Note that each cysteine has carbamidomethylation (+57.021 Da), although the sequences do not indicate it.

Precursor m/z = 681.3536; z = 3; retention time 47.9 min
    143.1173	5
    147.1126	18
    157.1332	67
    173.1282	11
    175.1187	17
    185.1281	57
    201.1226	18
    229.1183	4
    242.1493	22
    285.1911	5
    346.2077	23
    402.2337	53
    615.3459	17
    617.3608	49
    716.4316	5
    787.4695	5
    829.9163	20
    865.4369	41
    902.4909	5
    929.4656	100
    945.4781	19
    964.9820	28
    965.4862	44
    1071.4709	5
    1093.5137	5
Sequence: LAGAAAERGDDLDAVTAVAQK
Confidence: high, 99%
Molecular formula: C85H144N26O32
Error: -2.5 ppm
Intensity explained: 81%
Bonds covered: 11 of 20
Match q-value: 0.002
Order not fixed by the main ion series: A6-L12, T16-V18, A19-Q20
Ions assigned: y19++ at 929.4656, a2+ at 157.1332, b2+ at 185.1281, y6+ at 617.3608, y20++ isotope at 965.4862, y17++ at 865.4369, y20++ at 964.9820, y3+ at 346.2077, b3+ at 242.1493, y16++ at 829.9163, y1+ at 147.1126, internal VT at 201.1226, internal VT-CO at 173.1282, y8+ at 787.4695, y7+ at 716.4316, y9+ at 902.4909, internal DL at 229.1183

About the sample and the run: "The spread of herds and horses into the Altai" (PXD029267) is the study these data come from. Sample conditions: organism: Homo sapiens; material: dental calculus (ancient). Enzyme: trypsin. Instrument of acquisition: Q Exactive HF.